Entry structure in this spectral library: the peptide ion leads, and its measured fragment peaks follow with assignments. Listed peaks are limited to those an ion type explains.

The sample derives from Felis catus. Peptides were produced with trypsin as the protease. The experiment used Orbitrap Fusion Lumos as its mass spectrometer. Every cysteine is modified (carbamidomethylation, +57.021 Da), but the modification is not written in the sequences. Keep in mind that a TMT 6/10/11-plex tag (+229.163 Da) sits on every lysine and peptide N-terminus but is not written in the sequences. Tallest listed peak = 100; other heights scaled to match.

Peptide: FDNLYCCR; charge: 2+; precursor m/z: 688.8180
136.075 : 36 Imm-Y / 175.119 : 100 y1 / 230.170 : 82 tag ion / 492.265 : 52 b2 / 606.307 : 52 b3 / 719.395 : 55 b4 / 882.460 : 64 b5 / 885.370 : 86 y6
Conf.: 0.98

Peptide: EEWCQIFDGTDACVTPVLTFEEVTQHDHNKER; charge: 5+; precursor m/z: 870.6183
101.071 : 4 Imm-Q / 120.080 : 24 Imm-F / 133.043 : 14 Imm-C(cam) / 159.091 : 7 Imm-W / 169.133 : 9 int(PV-CO) / 175.119 : 6 y1 / 197.128 : 10 int(PV) / 230.170 : 5 tag ion / 232.074 : 6 int(AC) / 232.111 : 5 int(CV-CO)
260.106 : 5 int(CV) / 263.101 : 4 int(FD) / 289.096 : 7 int(CQ) / 310.212 : 5 int(PVL) / 347.101 : 5 int(DAC) / 359.212 : 4 b1 / 361.153 : 8 int(CVT) / 456.763 : 10 y5^2 / 460.258 : 5 a2 / 488.255 : 27 b2
646.335 : 6 a3 / 674.333 : 41 b3 / 697.357 : 7 y9^2 / 746.895 : 11 y10^2 / 770.064 : 10 y17^3 / 806.371 : 8 a4 / 811.413 : 14 y11^2 / 834.362 : 34 b4 / 875.935 : 18 y12^2 / 895.491 : 4 y5-NH3
912.518 : 33 y5 / 934.426 : 11 a5 / 949.469 : 26 y13^2 / 962.421 : 81 b5 / 991.481 : 7 y14-NH3^2 / 999.992 : 50 y14^2 / 1027.544 : 6 y6 / 1047.514 : 8 a6 / 1056.532 : 29 y15^2 / 1075.504 : 32 b6
1106.069 : 11 y16^2 / 1145.590 : 9 y17-H2O^2 / 1154.594 : 100 y17^2 / 1164.601 : 8 y7 / 1196.105 : 6 y18-H2O^2 / 1196.614 : 11 y18-NH3^2 / 1205.117 : 31 y18^2 / 1222.569 : 6 b7 / 1246.148 : 5 y19-NH3^2 / 1254.650 : 16 y19^2
1292.657 : 5 y8 / 1334.670 : 9 y20^2 / 1337.596 : 8 b8
Conf.: 0.99

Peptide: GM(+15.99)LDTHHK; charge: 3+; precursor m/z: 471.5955
110.071 : 75 Imm-H / 230.170 : 57 tag ion / 239.114 : 18 int(TH) / 257.171 : 95 y2^2 / 275.125 : 6 int(HH) / 287.191 : 4 b1 / 325.700 : 24 y3^2 / 370.228 : 7 b2-CH4SO / 376.225 : 24 y4^2 / 376.276 : 84 y1
450.263 : 67 prec-CH4SO^3 / 483.312 : 5 b3-CH4SO / 490.278 : 6 y6^2 / 495.323 : 5 y2-H2O / 513.335 : 100 y2 / 598.340 : 95 b4-CH4SO / 650.390 : 7 y3 / 662.338 : 24 b4 / 699.388 : 30 b5-CH4SO / 763.385 : 12 b5
836.447 : 21 b6-CH4SO / 900.442 : 7 b6
Conf.: 0.99

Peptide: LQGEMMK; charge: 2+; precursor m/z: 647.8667
102.055 : 5 Imm-E / 230.169 : 100 tag ion / 315.259 : 17 a1 / 343.253 : 35 b1 / 376.275 : 39 y1 / 471.311 : 15 b2 / 507.312 : 13 y2 / 638.353 : 12 y3 / 657.375 : 23 b4 / 824.418 : 27 y5
919.452 : 20 b6 / 952.474 : 24 y6
Conf.: 0.98